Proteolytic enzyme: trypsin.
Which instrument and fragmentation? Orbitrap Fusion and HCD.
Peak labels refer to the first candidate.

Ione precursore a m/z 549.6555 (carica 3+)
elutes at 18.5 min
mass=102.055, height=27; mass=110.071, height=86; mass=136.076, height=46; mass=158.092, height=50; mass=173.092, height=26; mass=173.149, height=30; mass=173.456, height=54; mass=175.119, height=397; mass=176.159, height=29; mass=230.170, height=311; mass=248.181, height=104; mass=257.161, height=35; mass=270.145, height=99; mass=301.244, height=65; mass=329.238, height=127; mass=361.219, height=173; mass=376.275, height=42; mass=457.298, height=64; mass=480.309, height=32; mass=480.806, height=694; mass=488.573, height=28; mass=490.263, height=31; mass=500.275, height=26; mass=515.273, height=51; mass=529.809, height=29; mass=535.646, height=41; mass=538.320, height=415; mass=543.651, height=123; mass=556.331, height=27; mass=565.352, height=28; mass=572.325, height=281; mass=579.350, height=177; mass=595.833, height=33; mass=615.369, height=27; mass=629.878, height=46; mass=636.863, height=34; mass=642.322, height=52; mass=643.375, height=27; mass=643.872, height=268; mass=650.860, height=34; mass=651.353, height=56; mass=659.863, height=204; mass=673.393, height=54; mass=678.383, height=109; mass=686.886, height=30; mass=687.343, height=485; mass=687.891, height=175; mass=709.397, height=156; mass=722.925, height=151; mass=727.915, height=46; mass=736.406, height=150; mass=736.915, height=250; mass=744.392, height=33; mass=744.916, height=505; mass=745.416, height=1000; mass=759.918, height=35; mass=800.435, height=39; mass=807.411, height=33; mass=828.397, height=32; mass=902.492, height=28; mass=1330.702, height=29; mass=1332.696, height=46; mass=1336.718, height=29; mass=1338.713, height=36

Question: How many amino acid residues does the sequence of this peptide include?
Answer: The peptide has 10 residues.

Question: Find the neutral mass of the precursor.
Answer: It is 1645.945 Da, since (m/z − 1.00728) × 3 gives that value.

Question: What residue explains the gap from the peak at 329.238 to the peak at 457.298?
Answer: gap=128.060; residue=glutamine (Q); residue mass=128.059

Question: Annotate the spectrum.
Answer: y1 = 175.119, y3 = 361.219, y4 = 490.263, y6 2+ = 480.806, y7 2+ = 538.320, y8 2+ = 595.833, y9 2+ = 659.863, b1 = 329.238, b2 = 457.298, b3 = 572.325, b5 = 800.435, b6 2+ = 579.350, b7 2+ = 643.872, b9 2+ = 736.915, y1-NH3 = 158.092, y2-NH3 = 257.161, y7-NH3 2+ = 529.809, y9-H2O 2+ = 650.860, y9-NH3 2+ = 651.353, b8-H2O 2+ = 678.383, b9-H2O 2+ = 727.915, a1 = 301.244, prec-H2O 3+ = 543.651, immonium E = 102.055, tag ion = 230.170

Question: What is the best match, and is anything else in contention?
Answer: [+229.1629]-VQDDIK[+229.1629]ESVR (confidence 0.99)

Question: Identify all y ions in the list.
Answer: y1, y3, y4, y6, y7, y8 and y9.

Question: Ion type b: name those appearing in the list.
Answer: b1, b2, b3, b5, b6, b7 and b9.

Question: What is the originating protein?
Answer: Proteasome adapter and scaffold protein ECM29 (ECPAS, Q5VYK3), residues 1212 to 1221.